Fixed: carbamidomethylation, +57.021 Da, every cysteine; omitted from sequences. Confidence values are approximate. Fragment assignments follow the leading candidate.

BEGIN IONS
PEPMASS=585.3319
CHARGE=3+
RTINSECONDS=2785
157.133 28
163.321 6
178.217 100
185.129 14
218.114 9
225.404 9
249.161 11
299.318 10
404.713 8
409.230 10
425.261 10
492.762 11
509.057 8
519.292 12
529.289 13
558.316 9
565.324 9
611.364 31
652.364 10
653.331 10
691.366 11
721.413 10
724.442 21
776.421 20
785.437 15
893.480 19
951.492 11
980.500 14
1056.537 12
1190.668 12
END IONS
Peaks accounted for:
425.26 → y3
611.36 → y5
724.44 → y6
1190.67 → y9
785.44 → y12(2+)
185.13 → b2
776.42 → y12-18(2+)
157.13 → a2
Match: ALEHLHSK(+114.04)LSVIHR
Reliability: 0.90
PTMs: a diglycine remnant of ubiquitin on K8 | Molecular formula: C77H128N26O21 | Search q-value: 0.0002 | Observed mass: 1752.974 Da

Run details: Material from Homo sapiens was analysed. Sample conditions: strain: HEK293T; material: cells; genotype: mysterin RZ finger mutant (H4509A) overexpression; extract: K-ε-GG ubiquitin remnant peptide enrichment. The proteins underwent trypsin digestion. Fragmentation: HCD; instrument: Orbitrap Fusion Lumos.